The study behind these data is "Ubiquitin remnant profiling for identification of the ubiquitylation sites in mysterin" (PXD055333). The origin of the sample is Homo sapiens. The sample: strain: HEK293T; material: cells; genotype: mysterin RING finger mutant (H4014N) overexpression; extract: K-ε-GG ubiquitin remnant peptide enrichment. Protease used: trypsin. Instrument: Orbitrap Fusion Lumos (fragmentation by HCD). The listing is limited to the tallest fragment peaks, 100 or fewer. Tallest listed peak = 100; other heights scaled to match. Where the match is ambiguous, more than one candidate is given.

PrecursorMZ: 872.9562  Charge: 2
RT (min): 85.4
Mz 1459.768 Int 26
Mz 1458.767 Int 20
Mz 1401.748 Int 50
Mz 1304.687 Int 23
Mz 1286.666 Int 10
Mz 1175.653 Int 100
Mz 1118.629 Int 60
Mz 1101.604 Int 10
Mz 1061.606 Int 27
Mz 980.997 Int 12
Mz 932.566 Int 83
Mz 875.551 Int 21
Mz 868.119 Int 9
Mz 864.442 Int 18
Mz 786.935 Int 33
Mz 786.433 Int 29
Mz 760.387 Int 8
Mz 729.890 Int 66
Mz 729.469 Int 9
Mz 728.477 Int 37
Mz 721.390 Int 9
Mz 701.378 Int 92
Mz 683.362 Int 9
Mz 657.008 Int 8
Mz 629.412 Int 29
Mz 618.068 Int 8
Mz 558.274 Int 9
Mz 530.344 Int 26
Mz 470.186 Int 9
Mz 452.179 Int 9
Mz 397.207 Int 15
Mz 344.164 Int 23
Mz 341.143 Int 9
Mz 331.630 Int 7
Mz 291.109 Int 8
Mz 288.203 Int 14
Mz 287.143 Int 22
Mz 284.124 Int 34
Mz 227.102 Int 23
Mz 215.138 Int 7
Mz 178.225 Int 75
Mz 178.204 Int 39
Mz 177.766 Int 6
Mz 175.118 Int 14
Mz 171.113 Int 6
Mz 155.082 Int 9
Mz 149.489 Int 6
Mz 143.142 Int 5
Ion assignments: y1 175.118 | y2 288.203 | y3 530.344 | y4 629.412 | y5 728.477 | y6 875.551 | y7 932.566 | y8 1061.606 | y9 1118.629 | y10 1175.653 | y11 1304.687 | y12 1401.748 | y12^2 701.378 | y13 1458.767 | y13^2 729.890 | y14^2 786.433 | b2 287.143 | b3 344.164 | y9-NH3 1101.604 | precursor-NH3^2 864.442 | internal-GP 155.082 | internal-LG 171.113 | internal-PE 227.102 | internal-GPE 284.124 | internal-GPEG 341.143 | internal-LGPE 397.207 | internal-PEGGE 470.186 | y14^2 iso1 786.935 | y13 iso1 1459.768
Proposed peptide: [+42.0106]-MLGPEGGEGFVVK[+114.0429]LR [very strong, 99%]
PTMs: acetylation on the N-terminus and a diglycine remnant of ubiquitin on K13 | Chemical formula: C77H125N21O23S | Theoretical neutral mass: 1743.8978 Da | Precursor error: +0.0 ppm | Bond coverage: 14 of 14 | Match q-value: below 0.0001 | Organism: Homo sapiens | Precursor neutral mass: 1743.898 Da